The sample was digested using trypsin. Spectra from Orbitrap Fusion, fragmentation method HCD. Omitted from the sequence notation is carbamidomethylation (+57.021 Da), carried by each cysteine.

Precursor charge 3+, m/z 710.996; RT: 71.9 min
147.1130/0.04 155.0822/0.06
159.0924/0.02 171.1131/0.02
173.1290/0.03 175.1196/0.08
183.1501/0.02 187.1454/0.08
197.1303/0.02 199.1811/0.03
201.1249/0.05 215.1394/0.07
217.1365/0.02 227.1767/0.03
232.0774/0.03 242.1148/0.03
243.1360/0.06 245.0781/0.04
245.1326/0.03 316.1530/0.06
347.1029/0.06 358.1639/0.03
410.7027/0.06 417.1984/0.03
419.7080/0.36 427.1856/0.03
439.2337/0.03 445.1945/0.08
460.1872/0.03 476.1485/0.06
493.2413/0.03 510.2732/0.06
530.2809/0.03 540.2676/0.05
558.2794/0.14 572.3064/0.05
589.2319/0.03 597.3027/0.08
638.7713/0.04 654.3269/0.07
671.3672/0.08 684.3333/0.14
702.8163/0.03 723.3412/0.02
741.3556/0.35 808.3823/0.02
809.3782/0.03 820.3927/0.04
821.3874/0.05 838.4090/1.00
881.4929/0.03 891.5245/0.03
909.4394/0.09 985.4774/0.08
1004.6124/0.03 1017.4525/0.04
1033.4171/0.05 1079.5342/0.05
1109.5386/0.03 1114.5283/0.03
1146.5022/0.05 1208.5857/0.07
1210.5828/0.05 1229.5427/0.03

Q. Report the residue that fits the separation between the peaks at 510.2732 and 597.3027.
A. For a gap of 87.0295, the match is serine (S), with residue mass 87.0320.

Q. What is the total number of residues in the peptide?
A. Residues: 19.

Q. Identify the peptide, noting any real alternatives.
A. ISDLEICADEFPGSSATYR - 95%

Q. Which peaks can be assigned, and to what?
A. 838.4090 -> y8; 419.7080 -> y8^2; 741.3556 -> y7; 558.2794 -> b5; 684.3333 -> y6; 445.1945 -> int SDLE; 175.1196 -> y1; 597.3027 -> y5; 671.3672 -> b6; 985.4774 -> y9; 215.1394 -> int LE-CO; 476.1485 -> int CADE; 410.7027 -> y8-H2O^2; 243.1360 -> int LE; 347.1029 -> int CAD; 316.1530 -> b3; 155.0822 -> int PG; 510.2732 -> y4; 540.2676 -> b5-H2O; 201.1249 -> b2; 821.3874 -> y8-NH3; 1146.5022 -> b10; 1017.4525 -> b9; 820.3927 -> y8-H2O; 245.0781 -> int DE; 439.2337 -> y3; 530.2809 -> a5; 1229.5427 -> y11; 493.2413 -> y9^2; 1114.5283 -> y10; 460.1872 -> int ICAD; 358.1639 -> int DLE; 232.0774 -> int CA; 242.1148 -> int PGS; 173.1290 -> a2; 723.3412 -> y7-H2O

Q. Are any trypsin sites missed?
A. No.

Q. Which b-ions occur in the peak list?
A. b2, b3, b5, b6, b9 and b10.

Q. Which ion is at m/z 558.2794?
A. It is b5 at m/z 558.2794: the first 5 residues (ISDLE), charge 1+.

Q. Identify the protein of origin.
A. tRNA N(3)-cytidine methyltransferase METTL2A (METTL2A, Q96IZ6), residues 165 to 183; the same sequence is also encoded elsewhere (other genes: 1).